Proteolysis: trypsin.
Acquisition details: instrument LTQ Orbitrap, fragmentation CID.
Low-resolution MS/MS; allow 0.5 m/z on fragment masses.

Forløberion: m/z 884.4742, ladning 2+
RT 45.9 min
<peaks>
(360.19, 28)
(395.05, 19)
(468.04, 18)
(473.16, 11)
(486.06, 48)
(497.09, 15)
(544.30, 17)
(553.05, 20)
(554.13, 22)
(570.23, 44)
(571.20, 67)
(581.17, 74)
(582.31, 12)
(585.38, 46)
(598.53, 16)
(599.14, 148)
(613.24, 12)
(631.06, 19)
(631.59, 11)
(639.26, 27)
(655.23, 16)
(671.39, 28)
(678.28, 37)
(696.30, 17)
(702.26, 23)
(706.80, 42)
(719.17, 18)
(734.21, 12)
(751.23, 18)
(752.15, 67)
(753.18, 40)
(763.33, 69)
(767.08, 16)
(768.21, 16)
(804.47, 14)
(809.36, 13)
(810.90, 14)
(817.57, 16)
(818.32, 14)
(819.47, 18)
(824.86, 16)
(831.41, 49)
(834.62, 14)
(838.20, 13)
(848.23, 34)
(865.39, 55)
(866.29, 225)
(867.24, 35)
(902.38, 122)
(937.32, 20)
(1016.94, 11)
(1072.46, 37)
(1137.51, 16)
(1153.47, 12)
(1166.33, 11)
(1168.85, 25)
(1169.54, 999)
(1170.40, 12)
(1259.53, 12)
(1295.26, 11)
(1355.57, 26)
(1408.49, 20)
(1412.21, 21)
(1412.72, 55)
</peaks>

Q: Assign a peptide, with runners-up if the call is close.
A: ELIGWPGIAEASAIAGGR
Certainty: firm, 99%

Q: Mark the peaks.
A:
360.19,y4
571.20,a5
581.17,b5-H2O
582.31,b5-H2O 13C
585.38,y13++
599.14,b5
702.26,y8
706.80,y15++
763.33,y16++
831.41,y9
848.23,b8-H2O
866.29,b8
867.24,b8 13C
902.38,y10
1072.46,y12
1169.54,y13
1170.40,y13 13C
1355.57,y14
1412.72,y15

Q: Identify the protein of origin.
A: Cobalamin biosynthesis (cbiG, Q9HPN1, Halobacterium salinarum), residues 287 to 304.